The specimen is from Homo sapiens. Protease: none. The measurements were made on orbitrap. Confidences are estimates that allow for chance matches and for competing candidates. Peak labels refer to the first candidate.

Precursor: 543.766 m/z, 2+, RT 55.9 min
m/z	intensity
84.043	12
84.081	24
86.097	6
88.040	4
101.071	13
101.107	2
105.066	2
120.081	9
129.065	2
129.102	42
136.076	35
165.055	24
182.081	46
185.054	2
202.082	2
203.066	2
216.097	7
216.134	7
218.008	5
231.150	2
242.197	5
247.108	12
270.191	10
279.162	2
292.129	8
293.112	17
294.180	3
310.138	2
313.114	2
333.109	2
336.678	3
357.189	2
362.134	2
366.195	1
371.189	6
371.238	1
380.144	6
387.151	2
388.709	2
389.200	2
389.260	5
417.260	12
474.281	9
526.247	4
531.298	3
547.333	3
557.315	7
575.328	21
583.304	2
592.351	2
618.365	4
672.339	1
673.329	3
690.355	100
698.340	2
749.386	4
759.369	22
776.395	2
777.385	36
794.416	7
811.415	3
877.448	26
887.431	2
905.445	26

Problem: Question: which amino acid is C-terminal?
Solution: Tyrosine, written Y.

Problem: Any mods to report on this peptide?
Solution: No modification to report.

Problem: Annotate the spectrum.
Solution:
- 182.081: y1 +Y
- 310.138: y2 +Q
- 270.191: b2 +RI
- 417.260: b3 +F
- 474.281: b4 +G
- 575.328: b5 +T
- 690.355: b6 +D
- 777.385: b7 +S
- 389.200: b7^2+
- 905.445: b8 +Q
- 292.129: y2-H2O
- 293.112: y2-NH3
- 380.144: y3-NH3
- 557.315: b5-H2O
- 279.162: b5-H2O^2+
- 672.339: b6-H2O
- 673.329: b6-NH3
- 336.678: b6-H2O^2+
- 759.369: b7-H2O
- 887.431: b8-H2O
- 242.197: a2
- 547.333: a5
- 877.448: a8
- 185.054: int DS-H2O
- 203.066: int DS
- 216.097: int SQ
- 84.043: immonium Q-NH3
- 86.097: immonium L/I
- 88.040: immonium D
- 101.071: immonium Q
- 120.081: immonium F
- 136.076: immonium Y

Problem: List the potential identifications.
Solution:
  RIFGTDSQY (secure)